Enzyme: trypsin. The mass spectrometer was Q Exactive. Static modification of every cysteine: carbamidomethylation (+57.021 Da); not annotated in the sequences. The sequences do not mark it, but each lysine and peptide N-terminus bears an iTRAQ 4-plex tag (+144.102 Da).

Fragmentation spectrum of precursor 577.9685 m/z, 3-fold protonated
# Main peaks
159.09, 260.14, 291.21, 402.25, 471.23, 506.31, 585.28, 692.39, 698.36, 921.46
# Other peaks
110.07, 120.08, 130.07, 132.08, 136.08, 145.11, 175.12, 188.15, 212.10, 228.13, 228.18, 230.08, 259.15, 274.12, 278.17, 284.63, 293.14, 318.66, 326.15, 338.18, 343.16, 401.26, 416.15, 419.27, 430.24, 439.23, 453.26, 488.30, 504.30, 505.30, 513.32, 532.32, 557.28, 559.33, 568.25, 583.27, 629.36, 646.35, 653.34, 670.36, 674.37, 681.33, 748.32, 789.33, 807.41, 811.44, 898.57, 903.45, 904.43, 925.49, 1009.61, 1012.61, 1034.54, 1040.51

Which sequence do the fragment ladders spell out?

With a charge of 3+, the precursor at m/z 577.9685 amounts to 1730.884 Da as a neutral molecule.

We read the y series from the C-terminus, starting from water plus a proton (19.018):
y1 291.21: +272.19 = K(+144.10)
y2 419.27: +128.06 = Q
y3 506.31: +87.04 = S
y4 692.39: +186.08 = W
y5 807.41: +115.02 = D
y6 921.46: +114.05 = N
y7 1034.54: +113.08 = L/I
Between the last y ion and the whole peptide (MH+): 697.35 = a gap, left open

Stepping through the b ions from the N-terminus, beginning from a proton (1.007):
b1 260.14: +259.13 = D with the terminal +144.10
b3 471.23: +211.09 = a gap that may be N + P (this step gives no order)
b4 585.28: +114.05 = N
b5 698.36: +113.08 = L/I
b6 811.44: +113.08 = L/I
b7 925.49: +114.05 = N
b8 1040.51: +115.02 = D

That gives D<gap 211.09>NLLNDWSQK; these steps do not settle the rest. Each L may be isoleucine.

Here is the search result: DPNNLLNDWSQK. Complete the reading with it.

- PN: calculated 211.096, observed 211.09
The whole peptide comes to 1730.883 Da, against 1730.884 measured.

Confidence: very strong, 99%
Labelled peaks:
- b4, 585.28
- y3, 506.31
- y1, 291.21
- b5, 698.36
- imm W, 159.09
- y4, 692.39
- b3, 471.23
- y2-NH3, 402.25
- y6, 921.46
- b1, 260.14
- y2, 419.27
- a5, 670.36
- PNN internal, 326.15
- y5, 807.41
- cleaved tag, 145.11
- b8, 1040.51
- y2-H2O, 401.26
- a4, 557.28
- b6, 811.44
- PNNL internal, 439.23
- y6-NH3, 904.43
- ND internal, 230.08
- WS internal, 274.12
- y3-H2O, 488.30
- PN internal, 212.10
- y7, 1034.54
- b4-NH3, 568.25
- LND internal, 343.16
- NL internal, 228.13
- y4-NH3^2, 338.18
- b5-NH3, 681.33
- y4-H2O, 674.37
- y6-H2O, 903.45
- b7, 925.49
- NDW internal, 416.15